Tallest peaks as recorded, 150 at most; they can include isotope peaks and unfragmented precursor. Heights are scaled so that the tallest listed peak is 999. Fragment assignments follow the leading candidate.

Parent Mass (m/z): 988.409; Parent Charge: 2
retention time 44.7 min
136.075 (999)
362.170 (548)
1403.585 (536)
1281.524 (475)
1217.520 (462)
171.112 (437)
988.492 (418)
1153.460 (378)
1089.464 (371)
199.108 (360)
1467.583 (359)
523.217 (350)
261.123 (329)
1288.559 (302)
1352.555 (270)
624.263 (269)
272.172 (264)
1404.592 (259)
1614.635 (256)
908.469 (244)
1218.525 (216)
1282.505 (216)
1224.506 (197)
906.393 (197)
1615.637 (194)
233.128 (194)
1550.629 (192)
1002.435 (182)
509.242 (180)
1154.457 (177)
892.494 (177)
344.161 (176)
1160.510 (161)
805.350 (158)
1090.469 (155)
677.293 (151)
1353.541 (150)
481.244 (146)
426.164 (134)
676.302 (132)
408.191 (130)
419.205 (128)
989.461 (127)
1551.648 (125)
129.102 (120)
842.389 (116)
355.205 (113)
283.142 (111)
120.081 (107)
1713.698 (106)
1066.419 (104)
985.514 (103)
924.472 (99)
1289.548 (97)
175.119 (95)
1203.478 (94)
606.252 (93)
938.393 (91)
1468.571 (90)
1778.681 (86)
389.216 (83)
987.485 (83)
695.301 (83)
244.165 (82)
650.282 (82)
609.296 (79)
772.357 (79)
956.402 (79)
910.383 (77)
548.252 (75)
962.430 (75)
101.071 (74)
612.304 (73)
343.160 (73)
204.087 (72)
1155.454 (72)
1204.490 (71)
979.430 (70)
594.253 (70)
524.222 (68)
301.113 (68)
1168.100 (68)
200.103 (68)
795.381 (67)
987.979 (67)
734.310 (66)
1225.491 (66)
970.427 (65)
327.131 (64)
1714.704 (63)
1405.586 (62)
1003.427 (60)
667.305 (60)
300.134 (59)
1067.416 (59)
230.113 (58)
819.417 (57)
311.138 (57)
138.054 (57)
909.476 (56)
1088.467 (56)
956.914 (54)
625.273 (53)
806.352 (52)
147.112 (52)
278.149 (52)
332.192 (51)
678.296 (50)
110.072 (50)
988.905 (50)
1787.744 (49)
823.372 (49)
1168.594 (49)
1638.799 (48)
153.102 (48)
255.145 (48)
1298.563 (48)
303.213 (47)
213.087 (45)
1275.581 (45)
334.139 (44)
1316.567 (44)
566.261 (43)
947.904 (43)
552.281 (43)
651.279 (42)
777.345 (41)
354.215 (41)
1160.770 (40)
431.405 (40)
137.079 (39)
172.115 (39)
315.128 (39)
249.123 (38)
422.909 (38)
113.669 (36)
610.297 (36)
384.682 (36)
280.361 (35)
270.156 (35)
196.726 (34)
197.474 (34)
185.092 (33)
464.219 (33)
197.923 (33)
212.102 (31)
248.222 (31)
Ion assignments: imm Y 136.075, b3 362.170, y13-CH4SO 1403.585, y11 1281.524, y11-CH4SO 1217.520, a2 171.112, y9 1153.460, y9-CH4SO 1089.464, b2 199.108, y13 1467.583, PYFD internal 523.217, PY internal 261.123, y12-CH4SO 1288.559, y12 1352.555, b5 624.263, y2 272.172, y13-CH4SO+i 1404.592, y14 1614.635, y11-CH4SO+i 1218.525, b12-H2O 1282.505, y10 1224.506, y7 906.393, y14+i 1615.637, PY-CO internal 233.128, y8-CH4SO 1002.435, b4 509.242, y9+i 1154.457, b3-H2O 344.161, y6 805.350, y9-CH4SO+i 1090.469, b6-H2O 677.293, a4 481.244, YFD internal 426.164, y5 676.302, PYF internal 408.191, y3 419.205, y3-CH4SO 355.205, YF-CO internal 283.142, imm F 120.081, y8 1066.419, y1 175.119, b5-H2O 606.252, b6 695.301, b9 910.383, y4 548.252, imm Q 101.071, y9+2i 1155.454, PYFDA internal 594.253, PYFD internal+i 524.222, AGA internal 200.103, y13^2 734.310, y13-CH4SO+2i 1405.586, a6 667.305, y8+i 1067.416, YF internal 311.138, y6+i 806.352, b6-H2O+i 678.296, b8 823.372, y2-NH3 255.145, FDA internal 334.139, PYFDAG internal 651.279, imm Y+i 137.079, a2+i 172.115, DAGA internal 315.128
Candidates:
1. TPYFDAGASC[Carbamidomethyl]TEQEM[Oxidation]PR, very strong
Mods: carbamidomethylation on C10 and oxidation on M15 | Chemical formula: C82H122N22O31S2 | Theoretical neutral mass: 1974.8088 Da | Share of listed intensity explained: 67% | Bond coverage: 15 of 16 | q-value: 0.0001 | Protein match: Nectin-2 (NECTIN2, Q92692) | Observed mass: 1974.803 Da | Order not shown by the fragments: T1-P2

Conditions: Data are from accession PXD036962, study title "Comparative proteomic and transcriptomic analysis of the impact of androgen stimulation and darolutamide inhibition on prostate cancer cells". The sample comes from Homo sapiens. Sample details: strain: VCaP; material: prostate cancer cell line. Enzymatic digestion was performed using trypsin. Instrument: Q Exactive Plus; fragmentation: HCD.